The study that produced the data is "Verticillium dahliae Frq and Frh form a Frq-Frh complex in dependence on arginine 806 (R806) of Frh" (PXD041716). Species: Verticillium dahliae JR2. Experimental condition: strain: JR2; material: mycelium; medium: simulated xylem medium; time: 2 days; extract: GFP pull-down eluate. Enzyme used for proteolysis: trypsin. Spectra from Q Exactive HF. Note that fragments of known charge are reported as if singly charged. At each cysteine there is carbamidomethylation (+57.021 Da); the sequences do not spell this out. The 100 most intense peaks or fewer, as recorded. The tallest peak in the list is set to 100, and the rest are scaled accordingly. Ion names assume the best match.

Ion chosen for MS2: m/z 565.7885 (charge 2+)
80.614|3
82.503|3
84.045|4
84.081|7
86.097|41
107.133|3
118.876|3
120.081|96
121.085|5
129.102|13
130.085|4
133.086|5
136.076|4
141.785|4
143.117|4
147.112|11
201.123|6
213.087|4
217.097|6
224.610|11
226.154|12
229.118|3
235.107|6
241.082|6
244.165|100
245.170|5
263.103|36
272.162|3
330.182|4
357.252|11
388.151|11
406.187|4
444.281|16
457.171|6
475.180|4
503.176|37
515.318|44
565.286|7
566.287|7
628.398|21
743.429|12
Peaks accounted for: 147.11: y1 +K, 244.17: y2 +P, 357.25: y3 +L, 444.28: y4 +S, 515.32: y5 +A, 628.40: y6 +L, 743.43: y7 +D, 241.08: b2 +(-17.03)-QE, 388.15: b3 +F, 503.18: b4 +D, 129.10: y1-H2O, 130.09: y1-NH3, 226.15: y2-H2O, 84.05: a1, 213.09: a2, 475.18: a4, 201.12: int. SL, 229.12: int. DL, 235.11: int. FD-CO, 263.10: int. FD, 272.16: int. LAS, 84.08: Imm-K-NH3, 86.10: Imm-L/I, 120.08: Imm-F, 121.09: Imm-F isotope, 245.17: y2 isotope
Assignment: (-17.03)-QEFDLASLPK
Probability: 99%
Precursor error: -2.7 ppm; Share of listed intensity explained: 88%; Cleavages seen: 8 of 9; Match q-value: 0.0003; Source protein: RNA helicase (BJF96_g1874, A0A2J8EDI3); Measured neutral mass: 1129.562 Da; Order not fixed by the main ion series: Q1-E2